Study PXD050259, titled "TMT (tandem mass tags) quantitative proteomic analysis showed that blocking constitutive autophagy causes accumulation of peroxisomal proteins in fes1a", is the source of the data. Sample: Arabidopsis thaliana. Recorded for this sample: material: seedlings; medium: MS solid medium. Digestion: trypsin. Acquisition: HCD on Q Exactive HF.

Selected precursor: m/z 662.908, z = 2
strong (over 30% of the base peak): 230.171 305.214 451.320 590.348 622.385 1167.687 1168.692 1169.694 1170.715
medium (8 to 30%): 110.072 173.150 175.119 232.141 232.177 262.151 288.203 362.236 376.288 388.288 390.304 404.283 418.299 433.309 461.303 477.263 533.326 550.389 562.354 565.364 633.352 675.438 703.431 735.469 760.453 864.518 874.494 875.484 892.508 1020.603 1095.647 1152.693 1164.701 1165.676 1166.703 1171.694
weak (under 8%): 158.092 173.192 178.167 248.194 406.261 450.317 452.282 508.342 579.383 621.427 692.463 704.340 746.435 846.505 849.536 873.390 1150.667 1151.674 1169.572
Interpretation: [TMTpro]-GVEIGNK[TMTpro], probability 99%
Backbone bonds with an ion: 6 of 6 | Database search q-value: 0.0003
Fragment assignments:
305.214 whole tag
362.236 b(1)
433.309 a(2)
451.320 y(1)
461.303 b(2)
562.354 a(3)
565.364 y(2)
590.348 b(3)
622.385 y(3)
675.438 a(4)
703.431 b(4)
735.469 y(4)
760.453 b(5)
846.505 y(5)-H2O
864.518 y(5)
874.494 b(6)